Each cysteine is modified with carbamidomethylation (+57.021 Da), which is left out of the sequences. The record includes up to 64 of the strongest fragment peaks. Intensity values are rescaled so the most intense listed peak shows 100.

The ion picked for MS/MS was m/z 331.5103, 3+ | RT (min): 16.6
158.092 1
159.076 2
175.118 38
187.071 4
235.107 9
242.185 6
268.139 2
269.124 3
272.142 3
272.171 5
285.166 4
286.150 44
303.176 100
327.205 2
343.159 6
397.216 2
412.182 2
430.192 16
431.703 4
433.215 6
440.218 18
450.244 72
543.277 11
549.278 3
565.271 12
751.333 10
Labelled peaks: 158.092 = y1-NH3, 159.076 = int. GE-CO, 175.118 = y1, 187.071 = int. GE, 242.185 = b2, 272.142 = b5(2+), 285.166 = y2-H2O, 286.150 = y2-NH3, 303.176 = y2, 430.192 = int. KGED, 431.703 = y7-NH3(2+), 433.215 = y3-NH3, 440.218 = y7(2+), 450.244 = y3, 543.277 = b5, 565.271 = y4, 751.333 = y6
Putative peptide: LKGEDFQR [very strong]
PTMs: none
Backbone bonds with an ion: 6 of 7
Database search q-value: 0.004
Neutral mass: 991.509 Da
Order not fixed by the main ion series: G3-E4

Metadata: Cleaved with trypsin. Mass spectrometer used: Q Exactive.